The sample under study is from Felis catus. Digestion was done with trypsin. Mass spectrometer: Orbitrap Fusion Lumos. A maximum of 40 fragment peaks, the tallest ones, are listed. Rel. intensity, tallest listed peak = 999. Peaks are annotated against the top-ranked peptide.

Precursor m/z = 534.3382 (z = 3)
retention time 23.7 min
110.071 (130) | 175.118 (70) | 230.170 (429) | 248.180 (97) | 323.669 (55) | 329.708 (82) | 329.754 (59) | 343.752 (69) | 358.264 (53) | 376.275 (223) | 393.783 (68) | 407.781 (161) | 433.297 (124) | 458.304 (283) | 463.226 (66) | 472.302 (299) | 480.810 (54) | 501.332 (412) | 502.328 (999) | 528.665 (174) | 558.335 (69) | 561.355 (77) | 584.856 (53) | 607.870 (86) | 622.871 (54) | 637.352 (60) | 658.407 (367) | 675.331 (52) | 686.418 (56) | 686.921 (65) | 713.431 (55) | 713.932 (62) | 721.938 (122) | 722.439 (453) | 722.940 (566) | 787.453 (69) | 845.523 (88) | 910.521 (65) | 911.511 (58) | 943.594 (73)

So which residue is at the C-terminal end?
K, that is, lysine.

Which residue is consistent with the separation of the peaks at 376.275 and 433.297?
Peak-to-peak difference 57.022; matches glycine (G), residue mass 57.021.

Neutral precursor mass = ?
The neutral mass is 1599.993 Da, from (m/z − 1.00728) × 3.

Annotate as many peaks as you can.
376.28 (y1), 433.30 (y2), 561.36 (y3), 658.41 (y4), 329.71 (y4^2+), 787.45 (y5), 343.75 (b2^2+), 407.78 (b3^2+), 943.59 (b4), 472.30 (b4^2+), 584.86 (b6^2+), 358.26 (y1-H2O), 528.67 (p-NH3^3+), 230.17 (whole tag)

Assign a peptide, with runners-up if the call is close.
1. (tmt)-K(tmt)VQEPQGK(tmt) (prob. 99%)